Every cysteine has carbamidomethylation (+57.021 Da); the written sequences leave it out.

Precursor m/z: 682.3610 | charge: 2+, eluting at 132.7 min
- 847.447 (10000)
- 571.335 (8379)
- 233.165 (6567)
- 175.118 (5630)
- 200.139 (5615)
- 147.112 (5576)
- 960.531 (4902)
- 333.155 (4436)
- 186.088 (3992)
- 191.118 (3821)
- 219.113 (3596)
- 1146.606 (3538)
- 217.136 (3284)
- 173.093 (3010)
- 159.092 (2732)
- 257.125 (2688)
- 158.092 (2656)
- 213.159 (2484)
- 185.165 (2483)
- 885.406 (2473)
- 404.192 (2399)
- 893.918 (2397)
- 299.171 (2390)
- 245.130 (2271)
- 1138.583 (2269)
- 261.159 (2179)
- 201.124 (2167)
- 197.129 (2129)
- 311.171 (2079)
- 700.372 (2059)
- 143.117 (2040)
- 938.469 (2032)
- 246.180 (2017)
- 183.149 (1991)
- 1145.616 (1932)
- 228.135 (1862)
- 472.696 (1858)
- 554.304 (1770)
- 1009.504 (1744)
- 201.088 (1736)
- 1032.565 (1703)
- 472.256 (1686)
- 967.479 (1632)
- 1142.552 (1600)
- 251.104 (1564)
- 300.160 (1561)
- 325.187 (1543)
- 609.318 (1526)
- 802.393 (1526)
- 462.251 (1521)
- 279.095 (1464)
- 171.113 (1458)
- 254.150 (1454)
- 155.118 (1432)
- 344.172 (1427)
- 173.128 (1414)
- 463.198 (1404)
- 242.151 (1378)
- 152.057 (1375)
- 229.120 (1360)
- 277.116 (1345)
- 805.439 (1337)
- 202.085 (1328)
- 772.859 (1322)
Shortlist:
#1 FANALFEPLWR, probability 99%
Explained intensity: 38%
Backbone bonds with an ion: 7 of 10
Protein match: Glucose-6-phosphate 1-dehydrogenase (zwf, Q1LB16)
Precursor neutral mass: 1362.707 Da
Peak labels: 158.092 is y_1-NH3+ | 159.092 is immonium W | 175.118 is y_1+ | 191.118 is a_2+ | 219.113 is b_2+ | 257.125 is internal-ANA | 299.171 is internal-NAL | 333.155 is b_3+ | 344.172 is y_2-NH3+ | 404.192 is b_4+ | 472.256 is y_7-NH3++ | 554.304 is y_4-NH3+ | 571.335 is y_4+ | 700.372 is y_5+ | 847.447 is y_6+ | 960.531 is y_7+ | 1145.616 is y_9+

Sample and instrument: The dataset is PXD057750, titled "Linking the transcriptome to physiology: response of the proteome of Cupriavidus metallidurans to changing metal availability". organism=Cupriavidus metallidurans CH34. Recorded for this sample: medium: Tris-buffered mineral salt medium with sodium gluconate. Protease used: trypsin. The instrument in this experiment was Orbitrap Exploris 480; ions were fragmented by HCD.